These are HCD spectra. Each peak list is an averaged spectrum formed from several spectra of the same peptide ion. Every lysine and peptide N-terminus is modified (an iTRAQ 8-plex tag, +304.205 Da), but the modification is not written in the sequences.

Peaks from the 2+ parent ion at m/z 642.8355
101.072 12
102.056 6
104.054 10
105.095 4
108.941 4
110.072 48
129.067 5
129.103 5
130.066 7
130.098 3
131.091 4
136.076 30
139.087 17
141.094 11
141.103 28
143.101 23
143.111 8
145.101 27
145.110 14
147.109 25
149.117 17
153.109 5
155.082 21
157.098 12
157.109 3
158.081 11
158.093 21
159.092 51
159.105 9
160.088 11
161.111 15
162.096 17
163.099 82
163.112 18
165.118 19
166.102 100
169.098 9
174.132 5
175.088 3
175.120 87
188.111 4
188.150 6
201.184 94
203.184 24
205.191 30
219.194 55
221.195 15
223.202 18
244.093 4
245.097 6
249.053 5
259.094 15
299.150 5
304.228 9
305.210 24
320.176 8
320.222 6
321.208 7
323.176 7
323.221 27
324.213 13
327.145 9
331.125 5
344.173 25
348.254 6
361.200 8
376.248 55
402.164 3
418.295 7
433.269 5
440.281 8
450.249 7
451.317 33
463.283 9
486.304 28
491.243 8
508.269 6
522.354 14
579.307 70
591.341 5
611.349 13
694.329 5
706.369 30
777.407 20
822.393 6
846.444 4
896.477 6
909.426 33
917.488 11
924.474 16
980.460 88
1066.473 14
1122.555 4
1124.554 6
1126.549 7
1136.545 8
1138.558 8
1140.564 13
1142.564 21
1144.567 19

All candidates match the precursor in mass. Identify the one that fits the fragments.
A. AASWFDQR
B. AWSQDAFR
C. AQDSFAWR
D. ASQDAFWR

Option D.

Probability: 99%
Fragment ions:
| m/z | ion |
|---|---|
| 175.120 | y1 |
| 579.307 | y4 |
| 376.248 | b1 |
| 159.092 | immonium W |
| 909.426 | y7 |
| 706.369 | b4 |
| 344.173 | y2-NH3 |
| 305.210 | whole tag |
| 158.093 | y1-NH3 |
| 777.407 | b5 |
| 924.474 | b6 |
| 101.072 | immonium Q |
| 463.283 | b2 |
| 361.200 | y2 |
| 491.243 | y3-NH3 |
| 822.393 | y6 |
| 348.254 | a1 |
| 508.269 | y3 |
| 896.477 | a6 |
| 694.329 | y5 |
| 591.341 | b3 |
| 331.125 | internal SQD |
| 157.109 | y1-H2O |
| 402.164 | internal SQDA |